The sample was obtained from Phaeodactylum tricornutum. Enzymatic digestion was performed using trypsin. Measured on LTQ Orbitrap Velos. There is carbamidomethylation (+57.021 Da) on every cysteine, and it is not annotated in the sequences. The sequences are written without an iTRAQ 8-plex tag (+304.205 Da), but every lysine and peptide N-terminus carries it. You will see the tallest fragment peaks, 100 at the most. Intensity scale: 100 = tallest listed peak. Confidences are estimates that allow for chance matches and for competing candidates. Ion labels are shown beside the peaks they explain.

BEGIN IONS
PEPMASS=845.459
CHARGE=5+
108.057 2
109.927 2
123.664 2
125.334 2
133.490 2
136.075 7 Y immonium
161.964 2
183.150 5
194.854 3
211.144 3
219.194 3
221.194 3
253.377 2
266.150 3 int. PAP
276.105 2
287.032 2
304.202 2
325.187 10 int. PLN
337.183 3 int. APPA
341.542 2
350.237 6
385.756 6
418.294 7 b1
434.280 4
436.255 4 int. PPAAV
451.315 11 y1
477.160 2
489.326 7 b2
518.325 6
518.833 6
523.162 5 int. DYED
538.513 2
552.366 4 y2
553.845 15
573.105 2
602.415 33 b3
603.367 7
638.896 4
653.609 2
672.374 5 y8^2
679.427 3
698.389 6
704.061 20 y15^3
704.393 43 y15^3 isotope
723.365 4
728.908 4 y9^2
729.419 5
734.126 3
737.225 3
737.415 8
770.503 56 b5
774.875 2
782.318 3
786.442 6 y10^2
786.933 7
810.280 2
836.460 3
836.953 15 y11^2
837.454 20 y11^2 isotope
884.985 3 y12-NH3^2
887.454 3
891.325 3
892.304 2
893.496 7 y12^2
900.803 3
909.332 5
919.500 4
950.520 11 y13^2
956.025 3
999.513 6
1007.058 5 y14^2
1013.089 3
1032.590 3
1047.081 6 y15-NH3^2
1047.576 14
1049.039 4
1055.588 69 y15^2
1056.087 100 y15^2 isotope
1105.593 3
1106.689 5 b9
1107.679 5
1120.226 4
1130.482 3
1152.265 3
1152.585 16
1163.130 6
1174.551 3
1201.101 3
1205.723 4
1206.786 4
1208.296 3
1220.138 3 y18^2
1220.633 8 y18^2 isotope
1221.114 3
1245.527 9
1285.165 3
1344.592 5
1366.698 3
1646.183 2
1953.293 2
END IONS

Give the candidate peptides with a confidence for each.
LALPAPPAAVATDYEDDVPLNLTDLYTRLEETK
Match probability: 0.99

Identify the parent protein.
Nucleoprotein TPR/MLP1 domain-containing protein (PHATRDRAFT_35556, B7FZR5), residues 343 to 375.

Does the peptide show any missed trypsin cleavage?
1 skipped, after R28.

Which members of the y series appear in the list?
y1, y2, y8, y9, y10, y11, y12, y13, y14, y15 and y18.

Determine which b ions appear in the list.
b1, b2, b3, b5 and b9.